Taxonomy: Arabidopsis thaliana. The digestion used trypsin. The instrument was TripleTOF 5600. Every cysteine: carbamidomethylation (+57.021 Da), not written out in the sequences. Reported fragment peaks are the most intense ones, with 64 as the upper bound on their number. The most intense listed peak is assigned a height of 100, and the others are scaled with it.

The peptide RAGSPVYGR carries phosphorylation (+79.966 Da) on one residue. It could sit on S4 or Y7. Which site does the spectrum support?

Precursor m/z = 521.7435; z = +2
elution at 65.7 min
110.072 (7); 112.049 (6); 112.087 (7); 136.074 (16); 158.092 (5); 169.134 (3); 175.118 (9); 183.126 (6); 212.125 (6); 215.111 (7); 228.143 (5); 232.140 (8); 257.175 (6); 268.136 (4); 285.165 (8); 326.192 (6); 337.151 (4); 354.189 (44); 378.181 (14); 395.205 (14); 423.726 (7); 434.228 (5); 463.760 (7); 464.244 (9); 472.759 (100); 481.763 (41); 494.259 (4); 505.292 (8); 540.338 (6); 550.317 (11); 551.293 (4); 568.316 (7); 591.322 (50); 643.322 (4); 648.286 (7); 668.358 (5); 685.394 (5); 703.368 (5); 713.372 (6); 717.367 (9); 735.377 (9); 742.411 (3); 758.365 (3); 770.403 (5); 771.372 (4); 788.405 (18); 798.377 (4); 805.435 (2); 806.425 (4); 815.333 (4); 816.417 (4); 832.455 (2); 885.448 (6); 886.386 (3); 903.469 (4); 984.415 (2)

The residue carrying it is S4: RAGS[+79.9663]PVYGR. On the basis of y3 at 395.205, y5 at 591.322 and b6 at 648.286, the site that fits is S4, not Y7.

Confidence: high
Explained peaks:
- parent-98^2+, 472.759
- y5, 591.322
- b4-98, 354.189
- y8-98, 788.405
- Imm-Y, 136.074
- y3, 395.205
- y3-17, 378.181
- b6-98, 550.317
- y1, 175.118
- y7-98, 717.367
- y2, 232.140
- b3, 285.165
- b6, 648.286
- y2-17, 215.111
- Imm-R-17, 112.087
- a3, 257.175
- b7-98, 713.372
- y1-17, 158.092
- b2, 228.143
- b8-98, 770.403
- b3-17, 268.136
- y7, 815.333
- y8, 886.386